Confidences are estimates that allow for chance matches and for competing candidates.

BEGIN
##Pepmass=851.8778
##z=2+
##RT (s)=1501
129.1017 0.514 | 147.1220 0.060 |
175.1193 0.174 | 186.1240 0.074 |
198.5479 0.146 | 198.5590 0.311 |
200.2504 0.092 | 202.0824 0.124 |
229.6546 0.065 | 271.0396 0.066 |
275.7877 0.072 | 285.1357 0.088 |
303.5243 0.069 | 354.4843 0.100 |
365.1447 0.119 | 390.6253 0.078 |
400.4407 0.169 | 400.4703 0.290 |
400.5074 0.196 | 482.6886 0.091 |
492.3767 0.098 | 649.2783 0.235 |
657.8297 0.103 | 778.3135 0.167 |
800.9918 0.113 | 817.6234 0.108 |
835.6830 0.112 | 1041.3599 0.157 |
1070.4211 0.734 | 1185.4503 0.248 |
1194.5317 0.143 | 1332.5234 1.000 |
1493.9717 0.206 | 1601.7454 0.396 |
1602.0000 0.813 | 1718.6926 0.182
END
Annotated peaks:
175.12: y1
186.12: b2
649.28: y5
778.31: y6
1070.42: y8
1185.45: y9
1332.52: y10
Peptide: KGGKFDYEEAC[Carbamidomethyl]NER 0.99
Modifications: carbamidomethylation on C11
Molecular formula: C71H107N21O26S
Theoretical neutral mass: 1701.7417 Da
Error: -0.4 ppm
Bond coverage: 7 of 13
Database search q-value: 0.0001
From protein: Dimethylargininase (A0A5K4F1Q9)
Protein positions: 32-45
Neutral mass: 1701.741 Da

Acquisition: Source species: Schistosoma mansoni. Sample details: material: esophageal fragment; time: adult, 45 days after mouse infection. Cleaved with trypsin.